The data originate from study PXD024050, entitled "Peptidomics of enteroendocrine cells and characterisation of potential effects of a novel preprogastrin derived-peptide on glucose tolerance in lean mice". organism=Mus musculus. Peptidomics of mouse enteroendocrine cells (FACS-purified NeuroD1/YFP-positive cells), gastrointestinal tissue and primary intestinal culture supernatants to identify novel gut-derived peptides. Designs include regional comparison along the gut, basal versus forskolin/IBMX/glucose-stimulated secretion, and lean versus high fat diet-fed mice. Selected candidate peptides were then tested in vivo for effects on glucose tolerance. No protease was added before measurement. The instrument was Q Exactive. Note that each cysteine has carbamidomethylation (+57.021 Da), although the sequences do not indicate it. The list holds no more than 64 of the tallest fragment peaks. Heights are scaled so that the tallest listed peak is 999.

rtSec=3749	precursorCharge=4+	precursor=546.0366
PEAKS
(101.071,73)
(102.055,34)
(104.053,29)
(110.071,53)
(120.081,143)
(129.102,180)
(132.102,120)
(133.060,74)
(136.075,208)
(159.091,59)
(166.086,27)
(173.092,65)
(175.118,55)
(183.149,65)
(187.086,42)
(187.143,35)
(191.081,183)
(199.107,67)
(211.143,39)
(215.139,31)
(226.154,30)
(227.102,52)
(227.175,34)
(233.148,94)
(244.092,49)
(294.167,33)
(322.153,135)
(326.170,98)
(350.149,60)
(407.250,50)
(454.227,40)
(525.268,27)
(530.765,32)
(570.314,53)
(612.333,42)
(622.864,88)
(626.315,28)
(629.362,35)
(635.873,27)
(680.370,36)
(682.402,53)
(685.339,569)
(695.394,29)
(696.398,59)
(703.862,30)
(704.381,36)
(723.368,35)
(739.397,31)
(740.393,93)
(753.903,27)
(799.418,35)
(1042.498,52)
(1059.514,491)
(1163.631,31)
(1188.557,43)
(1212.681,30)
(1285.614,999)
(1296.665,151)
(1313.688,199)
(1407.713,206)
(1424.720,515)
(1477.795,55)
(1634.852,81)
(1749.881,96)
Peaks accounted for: b5 at 685.339; b12 at 1424.720; immonium Y at 136.075; b11 at 1296.665; y1 at 132.102; internal-PLD at 326.170; b15 at 1749.881; y2 at 233.148; b14 at 1634.852; immonium Q at 101.071; b4 at 570.314; immonium H at 110.071; b3 at 407.250; internal-PKLGTD at 612.333; internal-DQPL at 454.227; b2 at 294.167; y2-H2O at 215.139; y7-H2O at 739.397; b10-H2O at 1163.631; b12-H2O²⁺ at 703.862; internal-PLDQAT at 626.315; internal-PLDQA at 525.268
Sequences that fit:
  RHLYDPKLGTDQPLDQATI 99%
Elemental formula: C96H153N27O31
Error: -2.4 ppm
Share of listed intensity explained: 37%
Bond coverage: 10 of 18
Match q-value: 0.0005
Neutral mass: 2180.117 Da
Residues the ladder does not order: R1-H2, P6-D11, P13-L14, Q16-A17